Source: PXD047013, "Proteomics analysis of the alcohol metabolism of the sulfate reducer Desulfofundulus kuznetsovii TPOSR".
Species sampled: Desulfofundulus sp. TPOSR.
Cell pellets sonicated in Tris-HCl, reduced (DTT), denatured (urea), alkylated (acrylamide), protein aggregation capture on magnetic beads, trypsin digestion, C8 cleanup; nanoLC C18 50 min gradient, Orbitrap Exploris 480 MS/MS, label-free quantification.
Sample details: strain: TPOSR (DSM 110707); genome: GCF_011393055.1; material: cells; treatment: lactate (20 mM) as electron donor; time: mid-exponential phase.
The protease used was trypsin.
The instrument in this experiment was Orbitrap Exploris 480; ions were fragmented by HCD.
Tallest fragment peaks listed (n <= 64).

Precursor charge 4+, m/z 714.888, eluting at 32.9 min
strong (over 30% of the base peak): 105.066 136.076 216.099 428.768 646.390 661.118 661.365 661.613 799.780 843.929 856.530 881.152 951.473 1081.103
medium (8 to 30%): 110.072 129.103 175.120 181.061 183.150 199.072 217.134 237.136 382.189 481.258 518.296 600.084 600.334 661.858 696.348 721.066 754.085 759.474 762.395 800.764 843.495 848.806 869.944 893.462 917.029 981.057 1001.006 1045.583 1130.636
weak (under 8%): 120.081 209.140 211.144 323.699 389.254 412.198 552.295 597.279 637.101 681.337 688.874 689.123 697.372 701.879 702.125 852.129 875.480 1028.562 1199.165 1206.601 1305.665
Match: SQPFHVAEQFTGRPGVYVPLKETIR
Estimated confidence: 0.99
Other possibilities: nothing close
Modifications: none | Formula: C131H202N36O36 | Monoisotopic mass: 2855.5082 Da | Intensity explained: 79% | Bond coverage: 17 of 24 | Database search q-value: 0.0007 | Protein match: ATP synthase subunit beta (atpD, A0A1M6HP77) | Neutral mass: 2855.523 Da
Peak assignments:
| m/z | ion |
|---|---|
| 110.072 | imm H |
| 120.081 | imm F |
| 136.076 | imm Y |
| 175.120 | y1+ |
| 183.150 | PL-CO internal |
| 199.072 | b2-NH3+ |
| 209.140 | HV-CO internal |
| 211.144 | PL internal |
| 216.099 | b2+ |
| 237.136 | HV internal |
| 323.699 | y5++ |
| 382.189 | PFH internal |
| 389.254 | y3+ |
| 428.768 | y7++ |
| 481.258 | PFHV internal |
| 518.296 | y4+ |
| 552.295 | PFHVA internal |
| 597.279 | b5+ |
| 646.390 | y5+ |
| 661.118 | y23++++ |
| 661.365 | y23++++ isotope |
| 661.613 | y23++++ 2nd isotope |
| 661.858 | y23++++ 3rd isotope |
| 681.337 | PFHVAE internal |
| 696.348 | b6+ |
| 721.066 | y19+++ |
| 754.085 | y20+++ |
| 759.474 | y6+ |
| 799.780 | y21+++ |
| 843.495 | y15++ |
| 848.806 | y22+++ |
| 856.530 | y7+ |
| 869.944 | b16++ |
| 881.152 | y23+++ |
| 917.029 | y16++ |
| 951.473 | b17++ |
| 981.057 | y17++ |
| 1001.006 | b18++ |
| 1045.583 | y18++ |
| 1081.103 | y19++ |
| 1130.636 | y20++ |
| 1199.165 | y21++ |